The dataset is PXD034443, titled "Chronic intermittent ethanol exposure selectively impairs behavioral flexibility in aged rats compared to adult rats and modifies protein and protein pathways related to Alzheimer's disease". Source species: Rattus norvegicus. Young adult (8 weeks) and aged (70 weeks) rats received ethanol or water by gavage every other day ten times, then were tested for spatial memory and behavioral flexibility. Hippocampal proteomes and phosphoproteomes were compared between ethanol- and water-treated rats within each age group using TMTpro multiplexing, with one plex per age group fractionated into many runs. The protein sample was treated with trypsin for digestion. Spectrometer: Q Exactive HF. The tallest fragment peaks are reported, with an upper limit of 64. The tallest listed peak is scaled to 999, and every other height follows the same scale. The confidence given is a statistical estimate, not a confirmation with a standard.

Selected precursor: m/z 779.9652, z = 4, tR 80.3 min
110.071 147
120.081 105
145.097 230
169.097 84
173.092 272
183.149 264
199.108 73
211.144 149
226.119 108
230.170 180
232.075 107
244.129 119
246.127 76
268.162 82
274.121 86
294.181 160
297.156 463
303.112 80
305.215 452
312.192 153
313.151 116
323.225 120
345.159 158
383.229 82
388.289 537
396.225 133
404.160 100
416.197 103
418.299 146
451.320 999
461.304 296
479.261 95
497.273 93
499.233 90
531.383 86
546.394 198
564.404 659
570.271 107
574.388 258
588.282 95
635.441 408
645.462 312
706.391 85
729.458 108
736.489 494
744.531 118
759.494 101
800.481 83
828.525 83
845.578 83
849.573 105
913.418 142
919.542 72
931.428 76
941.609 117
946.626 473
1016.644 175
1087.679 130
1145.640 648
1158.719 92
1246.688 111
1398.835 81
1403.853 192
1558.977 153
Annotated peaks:
m/z 451.320: y1
m/z 564.404: y2
m/z 635.441: y3
m/z 736.489: y4
m/z 849.573: y5
m/z 946.626: y6
m/z 173.092: b2
m/z 244.129: b3
m/z 404.160: b4
m/z 588.282: b6
m/z 931.428: b10
m/z 546.394: y2-18
m/z 226.119: b3-18
m/z 499.233: b5-18
m/z 570.271: b6-18
m/z 913.418: b10-18
m/z 145.097: a2
m/z 294.181: internal TPL-18
m/z 297.156: internal PAQ
m/z 303.112: internal AAC(+57.02)
m/z 312.192: internal TPL
m/z 345.159: internal AC(+57.02)L
m/z 383.229: internal PLTA
m/z 396.225: internal PAQV
m/z 416.197: internal AAC(+57.02)L
m/z 497.273: internal PAQVT
m/z 645.462: internal VIK(+304.21)
m/z 729.458: internal K(+304.21)PAQ
m/z 744.531: internal VVIK(+304.21)
m/z 305.215: tag ion
What it could be:
  TAAC(+57.02)LAAGNTVVIK(+304.21)PAQVTPLTALK(+304.21), 90%
PTMs: carbamidomethylation on C4, a TMTpro tag on K14 and a TMTpro tag on K25
Elemental formula: C127[13C]14H244N32[15N]4O39S
Calculated monoisotopic mass: 3115.8288 Da
Bond coverage: 11 of 24
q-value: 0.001
Measured neutral mass: 3115.832 Da
Order not shown by the fragments: T1-A2, L5-A6, A7-T10, V11-T19